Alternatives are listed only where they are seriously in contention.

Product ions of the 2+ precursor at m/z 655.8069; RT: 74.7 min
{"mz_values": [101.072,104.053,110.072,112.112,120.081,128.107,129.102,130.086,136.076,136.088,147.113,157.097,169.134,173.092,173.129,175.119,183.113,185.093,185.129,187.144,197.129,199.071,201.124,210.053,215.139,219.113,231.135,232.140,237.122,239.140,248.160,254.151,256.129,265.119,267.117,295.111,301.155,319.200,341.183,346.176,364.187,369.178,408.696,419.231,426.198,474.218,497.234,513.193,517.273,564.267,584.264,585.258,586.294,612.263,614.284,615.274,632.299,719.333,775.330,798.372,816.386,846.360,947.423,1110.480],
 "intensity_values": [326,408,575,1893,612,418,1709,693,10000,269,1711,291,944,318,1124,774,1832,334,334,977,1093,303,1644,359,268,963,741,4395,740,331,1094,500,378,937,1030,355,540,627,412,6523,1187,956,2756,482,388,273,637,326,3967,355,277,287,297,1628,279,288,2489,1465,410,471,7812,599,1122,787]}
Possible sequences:
- VTYMPSN(deam)GIDGR | 99%
Modified residues: deamidation on N7
Elemental formula: C55H87N15O20S
Mass error: +1.5 ppm
Explained intensity: 68%
Backbone bonds with an ion: 8 of 11
Protein match: Sodium/potassium-transporting ATPase subunit beta-1 (nkb-1, Q93235)
Protein's organism: Caenorhabditis elegans
Observed mass: 1309.599 Da
Peak labels:
136.076	Imm-Y
816.386	y8+
346.176	b3-H2O+
232.140	y2+
517.273	y5+
408.696	y8++
632.299	y6+
183.113	b2-H2O+
201.124	b2+
719.333	y7+
364.187	b3+
173.129	a2+
947.423	y9+
267.117	YM-CO internal
265.119	TY internal
1110.480	y10+
175.119	y1+
237.122	TY-CO internal
798.372	y8-H2O+
104.053	Imm-M
295.111	YM internal
185.093	PS internal
157.097	PS-CO internal
615.274	y6-NH3+
614.284	y6-H2O+
474.218	y9++

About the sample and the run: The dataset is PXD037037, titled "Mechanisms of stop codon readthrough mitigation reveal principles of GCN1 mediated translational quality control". Species listed for the study: Caenorhabditis elegans and Homo sapiens. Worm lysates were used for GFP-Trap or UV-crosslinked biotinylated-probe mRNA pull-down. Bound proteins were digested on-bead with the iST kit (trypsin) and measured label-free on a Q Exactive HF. Digestion: trypsin. Fragmentation was carried out by HCD, with Q Exactive HF as the instrument.